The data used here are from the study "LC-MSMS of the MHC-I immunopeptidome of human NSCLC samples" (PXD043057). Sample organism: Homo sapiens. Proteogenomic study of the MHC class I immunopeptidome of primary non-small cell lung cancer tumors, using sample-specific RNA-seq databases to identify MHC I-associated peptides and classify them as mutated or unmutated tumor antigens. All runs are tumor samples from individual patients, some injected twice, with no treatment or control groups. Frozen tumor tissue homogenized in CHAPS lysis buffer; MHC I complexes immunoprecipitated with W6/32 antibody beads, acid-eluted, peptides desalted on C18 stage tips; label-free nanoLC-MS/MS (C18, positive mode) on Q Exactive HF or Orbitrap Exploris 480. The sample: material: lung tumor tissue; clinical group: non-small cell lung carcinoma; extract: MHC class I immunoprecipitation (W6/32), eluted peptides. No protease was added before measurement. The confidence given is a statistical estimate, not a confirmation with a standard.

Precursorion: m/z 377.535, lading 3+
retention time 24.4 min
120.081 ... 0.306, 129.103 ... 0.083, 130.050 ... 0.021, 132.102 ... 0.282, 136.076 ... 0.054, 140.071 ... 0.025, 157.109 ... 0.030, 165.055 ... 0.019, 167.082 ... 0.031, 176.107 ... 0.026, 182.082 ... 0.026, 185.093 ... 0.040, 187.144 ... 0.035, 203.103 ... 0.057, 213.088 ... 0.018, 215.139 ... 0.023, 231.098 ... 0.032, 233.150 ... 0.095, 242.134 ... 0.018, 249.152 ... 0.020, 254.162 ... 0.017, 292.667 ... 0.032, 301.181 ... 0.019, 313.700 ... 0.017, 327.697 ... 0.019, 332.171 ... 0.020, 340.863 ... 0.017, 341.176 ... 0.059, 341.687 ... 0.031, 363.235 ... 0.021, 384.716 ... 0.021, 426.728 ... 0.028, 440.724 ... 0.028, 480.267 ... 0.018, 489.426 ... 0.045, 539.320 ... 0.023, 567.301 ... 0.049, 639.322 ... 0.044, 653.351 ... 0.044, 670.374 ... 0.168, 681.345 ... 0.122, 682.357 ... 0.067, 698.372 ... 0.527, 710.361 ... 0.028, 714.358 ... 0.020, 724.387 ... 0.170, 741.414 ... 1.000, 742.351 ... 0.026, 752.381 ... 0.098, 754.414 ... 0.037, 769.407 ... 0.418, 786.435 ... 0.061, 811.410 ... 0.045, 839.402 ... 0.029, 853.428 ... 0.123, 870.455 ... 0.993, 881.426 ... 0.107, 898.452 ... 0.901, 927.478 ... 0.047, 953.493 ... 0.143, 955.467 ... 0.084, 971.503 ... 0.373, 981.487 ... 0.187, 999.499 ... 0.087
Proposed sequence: RPRSSNAETL - 99%
Monoisotopic mass: 1129.5840 Da
Backbone bonds with an ion: 7 of 9
Measured neutral mass: 1129.583 Da
Matched peaks: {"132.102": "y1", "203.103": "ET-CO internal", "213.088": "ET-H2O internal", "215.139": "y2-H2O", "231.098": "ET internal", "233.150": "y2", "249.152": "b4++", "254.162": "b2", "292.667": "b5++", "341.176": "b6-NH3++", "440.724": "b8-H2O++", "480.267": "b4-NH3", "567.301": "b5-NH3", "670.374": "a6", "681.345": "b6-NH3", "698.372": "b6", "741.414": "a7", "752.381": "b7-NH3", "769.407": "b7", "870.455": "a8", "881.426": "b8-NH3", "898.452": "b8", "971.503": "a9", "981.487": "b9-H2O", "999.499": "b9"}